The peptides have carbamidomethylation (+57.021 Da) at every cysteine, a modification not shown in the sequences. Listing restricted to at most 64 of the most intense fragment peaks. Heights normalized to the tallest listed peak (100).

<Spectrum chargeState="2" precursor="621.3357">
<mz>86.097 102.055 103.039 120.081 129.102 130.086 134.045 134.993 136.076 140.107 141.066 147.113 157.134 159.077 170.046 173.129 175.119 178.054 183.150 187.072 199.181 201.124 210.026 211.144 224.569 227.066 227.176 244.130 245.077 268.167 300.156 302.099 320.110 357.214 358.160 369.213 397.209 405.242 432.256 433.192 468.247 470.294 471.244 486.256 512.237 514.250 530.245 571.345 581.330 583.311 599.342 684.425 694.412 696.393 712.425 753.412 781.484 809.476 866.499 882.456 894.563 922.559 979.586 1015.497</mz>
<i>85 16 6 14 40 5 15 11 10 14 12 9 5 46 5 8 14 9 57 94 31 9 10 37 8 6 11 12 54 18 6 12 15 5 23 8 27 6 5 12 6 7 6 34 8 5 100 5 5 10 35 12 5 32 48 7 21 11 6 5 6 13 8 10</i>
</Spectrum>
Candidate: ILKDEIPIGED (confidence 99%)
Elemental formula: C55H92N12O20
Calculated monoisotopic mass: 1240.6551 Da
Backbone bonds with an ion: 8 of 10
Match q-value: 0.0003
Taxon: Saccharomyces cerevisiae
Observed mass: 1240.657 Da
Assignments: 134.045 [y(1)], 320.110 [y(3)], 433.192 [y(4)], 530.245 [y(5)], 1015.497 [y(9)], 227.176 [b(2)], 470.294 [b(4)], 599.342 [b(5)], 712.425 [b(6)], 809.476 [b(7)], 405.242 [b(7)(2+)], 922.559 [b(8)], 979.586 [b(9)], 245.077 [y(2)-H2O], 302.099 [y(3)-H2O], 512.237 [y(5)-H2O], 581.330 [b(5)-H2O], 694.412 [b(6)-H2O], 199.181 [a(2)], 571.345 [a(5)], 684.425 [a(6)], 781.484 [a(7)], 894.563 [a(8)], 159.077 [internal-GE-CO], 183.150 [internal-IP-CO], 187.072 [internal-GE], 211.144 [internal-IP], 244.130 [internal-KD], 268.167 [internal-PIG], 300.156 [internal-IGE], 357.214 [internal-LKD], 358.160 [internal-DEI], 397.209 [internal-PIGE], 486.256 [internal-LKDE], 86.097 [imm(L/I)], 102.055 [imm(E)]

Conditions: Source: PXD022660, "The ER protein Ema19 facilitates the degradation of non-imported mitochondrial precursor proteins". Organisms in this study: Chlamydomonas reinhardtii and Saccharomyces cerevisiae. The sample: material: cell lysate; medium: full medium with 2% glucose; extract: GFP-Trap co-immunoprecipitation, on-bead tryptic digest. Peptides were generated by digestion with trypsin. What were the spectra measured on? Q Exactive HF. Charge deconvolution was applied to those fragments whose charge was readable.